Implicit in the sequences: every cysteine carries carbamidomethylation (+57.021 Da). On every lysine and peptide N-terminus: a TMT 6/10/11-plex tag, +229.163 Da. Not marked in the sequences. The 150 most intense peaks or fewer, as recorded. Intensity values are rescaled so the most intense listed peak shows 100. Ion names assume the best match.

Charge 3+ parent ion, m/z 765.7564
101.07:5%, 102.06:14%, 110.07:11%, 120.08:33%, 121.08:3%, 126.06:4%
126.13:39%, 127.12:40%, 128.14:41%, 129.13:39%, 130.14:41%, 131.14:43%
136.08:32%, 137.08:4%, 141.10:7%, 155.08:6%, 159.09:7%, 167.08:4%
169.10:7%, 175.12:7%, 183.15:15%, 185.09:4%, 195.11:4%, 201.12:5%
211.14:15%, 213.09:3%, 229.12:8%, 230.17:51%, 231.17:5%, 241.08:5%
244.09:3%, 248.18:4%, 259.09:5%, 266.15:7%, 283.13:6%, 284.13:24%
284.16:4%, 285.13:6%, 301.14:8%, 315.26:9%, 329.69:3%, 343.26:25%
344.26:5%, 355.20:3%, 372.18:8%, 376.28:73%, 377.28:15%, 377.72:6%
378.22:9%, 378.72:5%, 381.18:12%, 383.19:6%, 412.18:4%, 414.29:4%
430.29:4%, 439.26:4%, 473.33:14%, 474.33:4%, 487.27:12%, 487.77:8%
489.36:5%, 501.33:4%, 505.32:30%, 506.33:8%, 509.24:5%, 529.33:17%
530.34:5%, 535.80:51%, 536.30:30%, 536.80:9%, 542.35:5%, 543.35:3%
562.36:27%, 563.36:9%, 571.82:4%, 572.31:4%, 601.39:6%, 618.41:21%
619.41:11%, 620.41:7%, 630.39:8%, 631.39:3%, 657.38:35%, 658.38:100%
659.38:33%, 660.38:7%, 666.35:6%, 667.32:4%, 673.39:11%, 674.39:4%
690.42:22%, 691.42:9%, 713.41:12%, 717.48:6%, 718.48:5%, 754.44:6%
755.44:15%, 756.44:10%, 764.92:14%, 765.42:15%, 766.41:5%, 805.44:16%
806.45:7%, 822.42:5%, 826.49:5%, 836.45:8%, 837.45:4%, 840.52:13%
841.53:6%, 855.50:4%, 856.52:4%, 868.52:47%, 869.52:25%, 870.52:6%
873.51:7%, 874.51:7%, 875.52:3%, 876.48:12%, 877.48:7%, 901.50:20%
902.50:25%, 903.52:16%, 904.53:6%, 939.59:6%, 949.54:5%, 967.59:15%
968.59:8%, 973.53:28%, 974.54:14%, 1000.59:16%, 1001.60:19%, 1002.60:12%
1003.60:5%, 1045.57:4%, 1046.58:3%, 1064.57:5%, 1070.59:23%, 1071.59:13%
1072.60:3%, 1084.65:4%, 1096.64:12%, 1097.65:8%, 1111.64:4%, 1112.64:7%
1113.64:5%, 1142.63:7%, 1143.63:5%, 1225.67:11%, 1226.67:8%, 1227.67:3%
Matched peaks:
| m/z | ion |
|---|---|
| 376.28 | y1 +K |
| 562.36 | y2 +W |
| 690.42 | y3 +Q |
| 805.44 | y4 +D |
| 876.48 | y5 +A |
| 973.53 | y6 +P |
| 487.27 | y6(2+) |
| 1070.59 | y7 +P |
| 535.80 | y7(2+) |
| 343.26 | b1 +L |
| 529.33 | b2 +W |
| 658.38 | b3 +E |
| 755.44 | b4 +P |
| 868.52 | b5 +L |
| 967.59 | b6 +V |
| 1096.64 | b7 +E |
| 1225.67 | b8 +E |
| 673.39 | y3-NH3 |
| 315.26 | a1 |
| 630.39 | a3 |
| 840.52 | a5 |
| 939.59 | a6 |
| 141.10 | int PA-CO |
| 169.10 | int PA |
| 183.15 | int PL-CO |
| 195.11 | int PP |
| 201.12 | int VE-CO |
| 211.14 | int PL |
| 229.12 | int VE |
| 241.08 | int EE-H2O |
| 244.09 | int DQ |
| 259.09 | int EE |
| 266.15 | int PPA |
| 284.13 | int PAD |
| 381.18 | int PPAD |
| 412.18 | int PADQ |
| 439.26 | int EPLV |
| 509.24 | int PPADQ |
| 101.07 | imm Q |
| 102.06 | imm E |
| 159.09 | imm W |
| 230.17 | cleaved tag |
| 126.13 | reporter ion |
| 127.12 | reporter ion |
| 128.14 | reporter ion |
| 129.13 | reporter ion |
| 130.14 | reporter ion |
| 131.14 | reporter ion |
| 231.17 | cleaved tag+i |
| 285.13 | int PAD+i |
| 344.26 | b1+i |
| 377.28 | y1+i |
| 530.34 | b2+i |
| 536.30 | y7(2+)+i |
| 536.80 | y7(2+)+2i |
| 563.36 | y2+i |
| 631.39 | a3+i |
| 659.38 | b3+i |
| 660.38 | b3+2i |
| 674.39 | y3-NH3+i |
| 691.42 | y3+i |
| 756.44 | b4+i |
| 806.45 | y4+i |
| 841.53 | a5+i |
| 869.52 | b5+i |
| 870.52 | b5+2i |
| 877.48 | y5+i |
| 968.59 | b6+i |
| 974.54 | y6+i |
| 1071.59 | y7+i |
| 1072.60 | y7+2i |
| 1097.65 | b7+i |
| 1226.67 | b8+i |
| 1227.67 | b8+2i |
Candidate: LWEPLVEEPPADQWK
Conf.: almost certain
Mods: only the fixed ones | Cleavages seen: 14 of 14 | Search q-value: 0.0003 | Protein: NADH dehydrogenase [ubiquinone] 1 alpha subcomplex subunit 5 (NDUFA5, Q16718) | Species: Homo sapiens | Observed mass: 2294.247 Da | Residues the ladder does not order: none

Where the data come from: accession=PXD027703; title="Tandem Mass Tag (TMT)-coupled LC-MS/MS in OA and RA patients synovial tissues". The sample derives from Homo sapiens. Experimental condition: run type: fraction series; material: synovial tissue; mixed groups: rheumatoid arthritis pools and osteoarthritis pools; extract: high pH reversed-phase peptide fraction. Digestion: trypsin. Instrument = Q Exactive; fragmentation = HCD.